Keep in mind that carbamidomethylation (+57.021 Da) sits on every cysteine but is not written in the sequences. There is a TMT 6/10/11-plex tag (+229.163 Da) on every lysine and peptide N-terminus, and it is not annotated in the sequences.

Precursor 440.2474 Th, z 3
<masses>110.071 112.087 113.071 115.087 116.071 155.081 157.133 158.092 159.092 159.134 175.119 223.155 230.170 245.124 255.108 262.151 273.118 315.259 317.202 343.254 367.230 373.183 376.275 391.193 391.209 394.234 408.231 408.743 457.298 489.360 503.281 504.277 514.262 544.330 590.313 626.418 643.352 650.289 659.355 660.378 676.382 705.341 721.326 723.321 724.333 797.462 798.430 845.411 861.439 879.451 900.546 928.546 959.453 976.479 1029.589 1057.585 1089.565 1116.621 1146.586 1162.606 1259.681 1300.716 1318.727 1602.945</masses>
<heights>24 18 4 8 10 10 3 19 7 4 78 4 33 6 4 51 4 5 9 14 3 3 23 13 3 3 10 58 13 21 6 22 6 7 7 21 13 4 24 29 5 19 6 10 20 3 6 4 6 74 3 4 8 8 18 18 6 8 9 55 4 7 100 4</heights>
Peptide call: LNSDRLESR
Certainty: 0.99
Close rivals: nothing close
PTMs: only the fixed ones
Monoisotopic mass: 1317.7204 Da
Error: +0.0 ppm
Explained intensity: 53%
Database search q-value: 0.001
Protein: Unconventional myosin-XVIIIa (MYO18A, Q92614)
Position in protein: 1282-1290
Taxon: Homo sapiens
Measured neutral mass: 1317.720 Da
Identified fragments:
112.087,R-17 immonium
158.092,y1-17
175.119,y1
230.170,intact tag
245.124,y2-17
262.151,y2
315.259,a1
343.254,b1
373.183,y3-18
391.193,y3
408.231,b5^2
457.298,b2
504.277,y4
514.262,int. DRLE
544.330,b3
643.352,y5-17
659.355,b4
660.378,y5
798.430,b5-17
845.411,y7-17
900.546,a6
928.546,b6
959.453,y8-17
976.479,y8
1029.589,a7
1057.585,b7
1318.727,precursor

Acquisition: Source species: Homo sapiens. Sample details: material: esophageal biopsy; multiplexed: Barrett's esophagus, paired adjacent normal and non-Barrett's control biopsies. The protein sample was treated with trypsin for digestion. Instrument used: Q Exactive HF-X. Fragment peaks have been charge-reduced to 1+ wherever their charge could be determined.